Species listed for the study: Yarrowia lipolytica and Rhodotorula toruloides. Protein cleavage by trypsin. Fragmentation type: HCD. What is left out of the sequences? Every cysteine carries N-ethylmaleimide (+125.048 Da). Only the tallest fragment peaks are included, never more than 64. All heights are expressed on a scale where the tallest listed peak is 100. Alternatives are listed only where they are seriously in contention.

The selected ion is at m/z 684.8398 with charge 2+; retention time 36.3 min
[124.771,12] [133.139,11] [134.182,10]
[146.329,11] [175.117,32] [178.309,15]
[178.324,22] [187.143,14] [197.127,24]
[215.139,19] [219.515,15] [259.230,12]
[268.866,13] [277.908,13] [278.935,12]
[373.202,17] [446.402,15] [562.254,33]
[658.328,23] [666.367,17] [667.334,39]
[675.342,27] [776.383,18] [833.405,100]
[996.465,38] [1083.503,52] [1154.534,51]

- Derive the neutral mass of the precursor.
  It is 1367.665 Da, since (m/z − 1.00728) × 2 gives that value.

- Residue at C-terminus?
  Arginine [R].

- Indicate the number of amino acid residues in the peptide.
  Number of residues: 13.

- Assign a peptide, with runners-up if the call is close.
  LTASYGTISQGDR [very high, 99%]

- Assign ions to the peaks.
  y1 175.117
y5 562.254
y6 675.342
y7 776.383
y8 833.405
y9 996.465
y10 1083.503
y11 1154.534
b2 215.139
b4 373.202
b2-H2O 197.127
a2 187.143

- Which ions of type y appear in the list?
  y1, y5, y6, y7, y8, y9, y10 and y11.